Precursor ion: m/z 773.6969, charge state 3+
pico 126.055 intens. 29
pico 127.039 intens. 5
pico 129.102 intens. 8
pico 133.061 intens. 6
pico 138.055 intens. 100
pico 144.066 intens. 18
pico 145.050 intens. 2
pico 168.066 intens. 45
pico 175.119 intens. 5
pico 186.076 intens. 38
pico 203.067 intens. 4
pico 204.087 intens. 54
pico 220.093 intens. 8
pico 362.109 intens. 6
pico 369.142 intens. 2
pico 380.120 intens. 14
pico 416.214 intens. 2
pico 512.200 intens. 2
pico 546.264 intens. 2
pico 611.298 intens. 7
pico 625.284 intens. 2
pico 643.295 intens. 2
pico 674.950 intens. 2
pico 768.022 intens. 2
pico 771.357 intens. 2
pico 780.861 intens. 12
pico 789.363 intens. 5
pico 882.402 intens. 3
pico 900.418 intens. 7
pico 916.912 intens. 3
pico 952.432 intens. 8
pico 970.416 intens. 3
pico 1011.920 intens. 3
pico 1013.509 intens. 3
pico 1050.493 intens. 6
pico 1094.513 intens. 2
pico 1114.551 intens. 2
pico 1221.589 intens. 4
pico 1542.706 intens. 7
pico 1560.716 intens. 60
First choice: [+57.0215]-VAEQGHSSDKEHIGQGDAPVSN [speculative, 20%]; VAEQGH[+57.0215]SSDKEHIGQGDAPVSN [speculative, 5%]
The doubt is over which residue is modified.
Measured neutral mass: 2318.069 Da
Fragment ions (top candidate): 129.102 is a1+; 133.061 is y1+; 203.067 is y2-NH3+; 220.093 is y2+; 416.214 is y4+; 768.022 is p-NH3+++; 916.912 is b17++; 952.432 is b18++; 1050.493 is b20++

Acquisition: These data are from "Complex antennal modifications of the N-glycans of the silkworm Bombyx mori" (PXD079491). This one is from Bombyx mori. Conditions of this sample: extract: HILIC glycopeptide enrichment, trypsin in-solution digest. Digestion protease: trypsin. Acquisition details: instrument Q Exactive HF, fragmentation HCD.